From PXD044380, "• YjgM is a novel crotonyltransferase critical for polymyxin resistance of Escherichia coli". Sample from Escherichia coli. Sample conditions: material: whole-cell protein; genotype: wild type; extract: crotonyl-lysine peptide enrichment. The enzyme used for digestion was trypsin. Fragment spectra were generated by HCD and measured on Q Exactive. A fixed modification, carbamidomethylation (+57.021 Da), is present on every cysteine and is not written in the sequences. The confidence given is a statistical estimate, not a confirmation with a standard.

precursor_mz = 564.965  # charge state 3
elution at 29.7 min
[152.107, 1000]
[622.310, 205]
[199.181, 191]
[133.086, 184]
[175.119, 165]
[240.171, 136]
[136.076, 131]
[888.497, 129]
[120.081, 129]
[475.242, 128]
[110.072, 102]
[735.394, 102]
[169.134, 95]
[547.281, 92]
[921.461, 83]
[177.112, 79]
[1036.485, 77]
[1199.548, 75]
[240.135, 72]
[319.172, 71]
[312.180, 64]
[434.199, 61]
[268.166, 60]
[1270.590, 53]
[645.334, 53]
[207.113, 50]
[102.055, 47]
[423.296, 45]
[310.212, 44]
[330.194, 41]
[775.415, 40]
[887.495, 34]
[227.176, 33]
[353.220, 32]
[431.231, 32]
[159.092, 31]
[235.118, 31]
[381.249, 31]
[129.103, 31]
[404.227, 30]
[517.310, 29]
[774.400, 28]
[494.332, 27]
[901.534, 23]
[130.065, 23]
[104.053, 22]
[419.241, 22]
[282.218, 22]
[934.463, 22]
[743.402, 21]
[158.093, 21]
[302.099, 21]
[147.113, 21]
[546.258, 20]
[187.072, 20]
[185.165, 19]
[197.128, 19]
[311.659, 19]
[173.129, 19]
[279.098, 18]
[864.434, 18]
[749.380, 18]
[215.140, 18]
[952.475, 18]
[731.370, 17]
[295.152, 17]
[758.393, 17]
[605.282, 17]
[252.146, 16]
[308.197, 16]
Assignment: IIK[+68.0262]AYDGEIFYHR
Estimated confidence: 0.99
Molecular formula: C81H117N19O21; Calculated monoisotopic mass: 1691.8671 Da; Explained intensity: 39%; Bond coverage: 11 of 12; Measured neutral mass: 1691.873 Da; Stretches of unproven order: none
Peak annotations:
ion	m/z
y1	175.12
y2	312.18
y3	475.24
y4	622.31
y4^2+	311.66
y5	735.39
y6	864.43
y7	921.46
y8	1036.49
y9	1199.55
y10	1270.59
b2	227.18
b3	423.30
b4	494.33
y1-17	158.09
y2-17	295.15
y4-17	605.28
a2	199.18
DGE internal	302.10
IK[+68.0262]A internal	381.25
K[+68.0262]AY internal	431.23
K[+68.0262]AYD internal	546.26
imm. E	102.06
imm. H	110.07
imm. F	120.08
imm. Y	136.08